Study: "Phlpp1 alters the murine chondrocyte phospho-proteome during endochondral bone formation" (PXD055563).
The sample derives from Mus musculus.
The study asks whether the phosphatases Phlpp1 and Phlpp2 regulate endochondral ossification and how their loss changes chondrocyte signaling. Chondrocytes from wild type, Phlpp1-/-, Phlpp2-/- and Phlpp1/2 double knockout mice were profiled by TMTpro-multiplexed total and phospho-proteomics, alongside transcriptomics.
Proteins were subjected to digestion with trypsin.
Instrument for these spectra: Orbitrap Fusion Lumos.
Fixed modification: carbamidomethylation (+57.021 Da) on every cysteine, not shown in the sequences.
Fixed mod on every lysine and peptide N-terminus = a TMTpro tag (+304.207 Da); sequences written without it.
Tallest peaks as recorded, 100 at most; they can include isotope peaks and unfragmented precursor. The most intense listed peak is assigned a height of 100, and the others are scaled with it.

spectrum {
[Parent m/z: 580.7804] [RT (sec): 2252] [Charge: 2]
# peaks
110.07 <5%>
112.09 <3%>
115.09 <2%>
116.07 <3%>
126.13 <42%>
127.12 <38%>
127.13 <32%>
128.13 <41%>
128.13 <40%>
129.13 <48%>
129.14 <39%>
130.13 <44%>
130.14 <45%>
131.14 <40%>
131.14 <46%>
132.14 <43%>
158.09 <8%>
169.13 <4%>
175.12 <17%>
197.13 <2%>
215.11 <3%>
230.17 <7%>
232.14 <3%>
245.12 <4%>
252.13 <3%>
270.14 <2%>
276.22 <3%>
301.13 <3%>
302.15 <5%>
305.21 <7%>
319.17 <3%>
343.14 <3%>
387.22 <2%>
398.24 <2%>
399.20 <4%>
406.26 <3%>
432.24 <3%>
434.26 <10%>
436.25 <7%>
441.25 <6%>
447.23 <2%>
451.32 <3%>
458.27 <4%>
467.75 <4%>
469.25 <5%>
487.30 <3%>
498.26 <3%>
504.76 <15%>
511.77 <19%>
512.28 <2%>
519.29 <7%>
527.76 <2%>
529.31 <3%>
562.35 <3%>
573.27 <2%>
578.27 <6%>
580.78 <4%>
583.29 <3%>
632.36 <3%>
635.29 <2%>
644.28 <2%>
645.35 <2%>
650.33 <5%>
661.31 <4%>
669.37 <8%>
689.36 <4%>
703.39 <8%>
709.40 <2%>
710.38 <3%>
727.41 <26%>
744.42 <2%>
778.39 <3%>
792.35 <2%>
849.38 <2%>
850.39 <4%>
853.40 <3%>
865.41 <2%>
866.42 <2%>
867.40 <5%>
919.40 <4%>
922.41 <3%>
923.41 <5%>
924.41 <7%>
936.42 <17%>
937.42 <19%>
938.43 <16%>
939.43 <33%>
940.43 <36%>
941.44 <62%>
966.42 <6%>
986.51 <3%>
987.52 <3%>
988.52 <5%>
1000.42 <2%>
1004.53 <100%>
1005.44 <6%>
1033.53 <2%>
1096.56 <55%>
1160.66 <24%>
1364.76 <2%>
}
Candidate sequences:
  MM(+15.99)MQSGR | 0.90
PTMs: oxidation on M2
Molecular formula: C39[13C]7H82N12[15N]2O14S3
Monoisotopic mass: 1159.5473 Da
Precursor error: -0.9 ppm
Cleavages seen: 6 of 6
Neutral mass: 1159.546 Da
Order not fixed by the main ion series: none
What each peak is:
112.09: imm. R-NH3
126.13: tag reporter
127.12: tag reporter
127.13: tag reporter
128.13: tag reporter
128.13: tag reporter
129.13: tag reporter
129.14: tag reporter
130.13: tag reporter
130.14: tag reporter
131.14: tag reporter
131.14: tag reporter
132.14: tag reporter
158.09: y1-NH3
175.12: y1
215.11: y2-NH3
232.14: y2
302.15: y3-NH3
305.21: cleaved tag
319.17: y3
436.25: b1
447.23: y4
519.29: b2-CH4SO
578.27: y5
580.78: precursor++
583.29: b2
650.33: b3-CH4SO
661.31: y6-CH4SO
778.39: b4-CH4SO